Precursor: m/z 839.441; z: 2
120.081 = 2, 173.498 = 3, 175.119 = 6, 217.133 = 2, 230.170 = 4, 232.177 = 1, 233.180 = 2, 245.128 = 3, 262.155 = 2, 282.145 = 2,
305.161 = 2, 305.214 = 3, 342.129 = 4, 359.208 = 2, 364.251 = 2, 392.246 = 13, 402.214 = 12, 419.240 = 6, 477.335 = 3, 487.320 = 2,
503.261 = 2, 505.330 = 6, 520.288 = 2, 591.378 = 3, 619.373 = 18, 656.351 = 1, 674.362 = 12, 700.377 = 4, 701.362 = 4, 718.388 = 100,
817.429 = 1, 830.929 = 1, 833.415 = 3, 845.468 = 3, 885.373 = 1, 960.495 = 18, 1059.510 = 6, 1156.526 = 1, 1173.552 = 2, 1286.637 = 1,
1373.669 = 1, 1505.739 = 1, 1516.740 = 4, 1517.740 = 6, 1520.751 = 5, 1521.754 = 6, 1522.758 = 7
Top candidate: [TMTpro]-SLNPEDPTTPFR - secure
Modified residues: a TMTpro tag on the N-terminus; Theoretical neutral mass: 1676.8694 Da; Share of listed intensity explained: 79%; Backbone bonds with an ion: 8 of 11; Protein: Plexin-B1 (Plxnb1, D3ZDX5)
Interpreted peaks:
120.081 = 2 F immonium, 173.498 = 3 ?, 175.119 = 6 y1, 217.133 = 2 internal-PF-CO, 230.170 = 4 ?, 232.177 = 1 ?, 233.180 = 2 ?, 245.128 = 3 internal-PF, 262.155 = 2 ?, 282.145 = 2 ?,
305.161 = 2 y2-NH3, 305.214 = 3 intact tag, 342.129 = 4 internal-PED, 359.208 = 2 ?, 364.251 = 2 a1, 392.246 = 13 b1, 402.214 = 12 y3-NH3, 419.240 = 6 y3, 477.335 = 3 a2, 487.320 = 2 b2-H2O,
503.261 = 2 y4-NH3, 505.330 = 6 b2, 520.288 = 2 y4, 591.378 = 3 a3, 619.373 = 18 b3, 656.351 = 1 ?, 674.362 = 12 ?, 700.377 = 4 y6-H2O, 701.362 = 4 y6-NH3, 718.388 = 100 y6,
817.429 = 1 ?, 830.929 = 1 prec-NH3++, 833.415 = 3 y7, 845.468 = 3 b5, 885.373 = 1 ?, 960.495 = 18 b6, 1059.510 = 6 y9, 1156.526 = 1 y10-NH3, 1173.552 = 2 y10, 1286.637 = 1 y11,
1373.669 = 1 ?, 1505.739 = 1 ?, 1516.740 = 4 ?, 1517.740 = 6 ?, 1520.751 = 5 ?, 1521.754 = 6 ?, 1522.758 = 7 ?

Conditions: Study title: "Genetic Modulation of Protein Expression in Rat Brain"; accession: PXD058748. Source organism: Rattus norvegicus. Conditions of this sample: material: whole brain. The protease here was trypsin. Setup: Orbitrap Fusion, HCD.